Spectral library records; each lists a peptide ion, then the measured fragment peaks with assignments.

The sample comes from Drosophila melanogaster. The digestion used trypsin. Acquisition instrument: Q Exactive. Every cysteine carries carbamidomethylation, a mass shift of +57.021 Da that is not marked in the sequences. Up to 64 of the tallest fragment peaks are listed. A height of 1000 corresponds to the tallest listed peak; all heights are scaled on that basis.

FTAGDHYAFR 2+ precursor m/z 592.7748
mz 102.056 intens 15
mz 110.072 intens 70 (imm. H)
mz 120.081 intens 349 (imm. F)
mz 127.087 intens 20
mz 129.103 intens 52
mz 133.060 intens 28
mz 136.076 intens 55 (imm. Y)
mz 140.649 intens 14
mz 143.117 intens 18
mz 145.097 intens 35 (int TA-CO)
mz 147.113 intens 38
mz 167.055 intens 51
mz 169.098 intens 24
mz 171.113 intens 16
mz 173.092 intens 20 (int TA)
mz 175.119 intens 95 (y1)
mz 176.107 intens 215
mz 186.124 intens 217
mz 195.822 intens 13
mz 197.128 intens 16
mz 214.118 intens 95
mz 218.815 intens 17
mz 221.128 intens 163 (a2)
mz 231.112 intens 131 (b2-H2O)
mz 239.095 intens 231
mz 244.165 intens 30
mz 249.124 intens 36 (b2)
mz 249.160 intens 40
mz 258.144 intens 28
mz 268.978 intens 48
mz 277.155 intens 82
mz 285.010 intens 452
mz 294.701 intens 17
mz 299.062 intens 215
mz 303.020 intens 62
mz 322.186 intens 27 (y2)
mz 343.161 intens 35
mz 347.176 intens 100 (y5^2)
mz 355.070 intens 1000
mz 358.683 intens 18
mz 373.079 intens 89
mz 390.237 intens 17
mz 393.223 intens 89 (y3)
mz 399.389 intens 18
mz 400.983 intens 20
mz 418.994 intens 68
mz 501.265 intens 29
mz 519.244 intens 202 (y9^2)
mz 556.287 intens 187 (y4)
mz 583.777 intens 40 (prec-H2O^2)
mz 614.353 intens 143
mz 615.346 intens 24
mz 636.306 intens 27
mz 637.318 intens 27
mz 693.346 intens 268 (y5)
mz 737.356 intens 45
mz 808.367 intens 33 (y6)
mz 865.399 intens 404 (y7)
mz 931.655 intens 29
mz 936.428 intens 725 (y8)
mz 1037.460 intens 37
How sure: 0.99